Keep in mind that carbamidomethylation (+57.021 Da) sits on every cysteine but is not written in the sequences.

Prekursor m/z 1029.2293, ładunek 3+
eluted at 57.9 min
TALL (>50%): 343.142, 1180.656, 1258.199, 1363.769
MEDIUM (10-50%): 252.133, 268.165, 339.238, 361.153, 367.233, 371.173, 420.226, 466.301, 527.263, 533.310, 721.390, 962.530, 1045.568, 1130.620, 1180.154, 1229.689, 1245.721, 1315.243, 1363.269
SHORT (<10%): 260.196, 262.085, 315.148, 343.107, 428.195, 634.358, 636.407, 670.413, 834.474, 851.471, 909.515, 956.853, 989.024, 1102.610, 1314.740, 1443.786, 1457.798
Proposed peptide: VTCPIGVVGIIFESRPDALVQISTLCLK (0.99)
PTMs: only the fixed ones
Error: -1.8 ppm
Share of listed intensity explained: 87%
Backbone bonds with an ion: 17 of 27
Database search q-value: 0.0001
From protein: Gamma-glutamyl phosphate reductase (proA, A3DC22)
Order not shown by the fragments: V1-C3, G9-I10, F12-R15, P16-D17, A18-V20, L27-K28
Peaks accounted for: [(260.196, "y2"), (262.085, "TC internal"), (268.165, "PIG internal"), (343.142, "b3-H2O"), (361.153, "b3"), (367.233, "PIGV internal"), (371.173, "CPI internal"), (420.226, "y3"), (428.195, "CPIG internal"), (466.301, "PIGVV internal"), (533.310, "y4"), (634.358, "y5"), (721.390, "y6"), (834.474, "y7"), (962.530, "y8"), (989.024, "y17^2"), (1045.568, "y18^2"), (1130.620, "y20^2"), (1180.154, "y21^2"), (1180.656, "y21^2 M+1"), (1229.689, "y22^2"), (1245.721, "y11"), (1258.199, "y23^2"), (1314.740, "y24^2"), (1315.243, "y24^2 M+1"), (1363.269, "y25^2"), (1363.769, "y25^2 M+1"), (1457.798, "y13")]

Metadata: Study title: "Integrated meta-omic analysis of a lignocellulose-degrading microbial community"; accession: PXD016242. Recorded for this sample: organism: SEM1b microbial consortium (Ruminiclostridium thermocellum, Coprothermobacter proteolyticus, Methanothermobacter thermautotrophicus and others); material: cells from culture; medium: spruce cellulose medium; time: 18 h. The digest was prepared with trypsin. Spectra were recorded on Q Exactive using HCD fragmentation.